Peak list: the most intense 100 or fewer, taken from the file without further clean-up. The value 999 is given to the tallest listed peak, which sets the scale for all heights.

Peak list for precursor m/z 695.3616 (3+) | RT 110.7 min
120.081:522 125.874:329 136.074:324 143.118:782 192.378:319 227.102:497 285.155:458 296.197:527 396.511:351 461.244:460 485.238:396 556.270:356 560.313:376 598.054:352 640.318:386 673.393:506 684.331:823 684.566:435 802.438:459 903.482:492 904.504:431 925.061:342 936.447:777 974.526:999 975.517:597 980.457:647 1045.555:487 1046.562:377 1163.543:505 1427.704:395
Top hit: [Carbamidomethyl]-LNEAAAGLNQAATELVQASR
ID confidence: 0.70
Measured neutral mass: 2083.063 Da
What each peak is: 974.526 y9, 684.331 b7, 143.118 a1, 673.393 y6, 903.482 y8, 1045.555 y10, 461.244 y4, 802.438 y7, 285.155 b2, 485.238 b4, 1046.562 y10 iso1, 560.313 y5, 556.270 b5

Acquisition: The sample comes from Homo sapiens. Conditions of this sample: material: L-PRF conditioned medium; extract: conditioned medium, 3 kDa ultrafiltration. Digested with trypsin. Spectra were recorded on LTQ Orbitrap Elite using HCD fragmentation.